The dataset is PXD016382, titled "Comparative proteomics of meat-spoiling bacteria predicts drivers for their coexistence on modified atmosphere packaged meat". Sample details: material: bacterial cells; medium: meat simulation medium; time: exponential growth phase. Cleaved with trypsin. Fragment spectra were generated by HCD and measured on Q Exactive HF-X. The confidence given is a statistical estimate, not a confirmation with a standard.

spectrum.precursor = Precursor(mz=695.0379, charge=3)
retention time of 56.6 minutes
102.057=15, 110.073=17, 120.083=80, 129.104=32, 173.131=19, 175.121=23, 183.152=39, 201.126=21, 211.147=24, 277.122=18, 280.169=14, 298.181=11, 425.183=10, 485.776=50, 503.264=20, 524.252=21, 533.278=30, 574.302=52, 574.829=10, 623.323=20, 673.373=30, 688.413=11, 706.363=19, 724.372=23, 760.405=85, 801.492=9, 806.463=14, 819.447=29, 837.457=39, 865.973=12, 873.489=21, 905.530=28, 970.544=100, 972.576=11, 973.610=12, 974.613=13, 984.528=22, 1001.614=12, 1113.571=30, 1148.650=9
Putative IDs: {"TGHEVVTLFEPLSVANVDR": 0.90}
Molecular formula: C92H147N25O30 | Intensity explained: 81%
Peak annotations:
imm(E): 102.06
imm(H): 110.07
imm(F): 120.08
int(VT-CO): 173.13
y1: 175.12
int(PL-CO): 183.15
int(VT): 201.13
int(PL): 211.15
int(FE): 277.12
int(PLS-H2O): 280.17
int(PLS): 298.18
b4: 425.18
y9²⁺: 485.78
y4: 503.26
b5: 524.25
y5: 574.30
b6: 623.32
y6: 673.37
b7-H2O: 706.36
b7: 724.37
y7: 760.41
b8-H2O: 819.45
b8: 837.46
y8: 873.49
y9: 970.54
b9: 984.53
b10: 1113.57